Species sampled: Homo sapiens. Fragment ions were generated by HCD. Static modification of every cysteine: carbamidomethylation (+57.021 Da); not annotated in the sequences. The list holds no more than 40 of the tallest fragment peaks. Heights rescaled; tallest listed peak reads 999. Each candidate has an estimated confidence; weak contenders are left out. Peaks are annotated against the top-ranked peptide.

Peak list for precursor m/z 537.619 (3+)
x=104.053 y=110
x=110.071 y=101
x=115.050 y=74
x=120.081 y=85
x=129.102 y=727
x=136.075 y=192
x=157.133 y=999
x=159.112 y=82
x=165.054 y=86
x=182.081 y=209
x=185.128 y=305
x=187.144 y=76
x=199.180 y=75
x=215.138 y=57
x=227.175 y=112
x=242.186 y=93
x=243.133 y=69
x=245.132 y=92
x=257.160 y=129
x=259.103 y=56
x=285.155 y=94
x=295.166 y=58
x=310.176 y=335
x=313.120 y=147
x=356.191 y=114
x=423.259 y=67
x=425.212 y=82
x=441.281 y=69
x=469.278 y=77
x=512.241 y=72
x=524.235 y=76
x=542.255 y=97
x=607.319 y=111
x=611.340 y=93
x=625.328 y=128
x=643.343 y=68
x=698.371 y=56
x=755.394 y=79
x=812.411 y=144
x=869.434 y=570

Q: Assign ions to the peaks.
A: a2 at 157.133 | y9 at 869.434 | y2 at 310.176 | b2 at 185.128 | y1 at 182.081 | imm Y at 136.075 | y8 at 812.411 | b8-H2O at 625.328 | b5 at 356.191 | int IGGG at 285.155 | int IK at 242.186 | y5 at 611.340 | y7 at 755.394 | b6 at 469.278 | int TI-CO at 187.144 | int GG at 115.050 | a6 at 441.281 | b8 at 643.343 | y3 at 423.259 | int TI at 215.138 | y6 at 698.371 | int GGGS at 259.103

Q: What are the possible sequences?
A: AIGGGLSSVGGGSSTIKY - almost certain

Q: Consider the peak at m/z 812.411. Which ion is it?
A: For m/z 812.411, the assignment is y8: the last 8 residues (GGSSTIKY), charge 1+.

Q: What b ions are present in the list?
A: b2, b5, b6 and b8.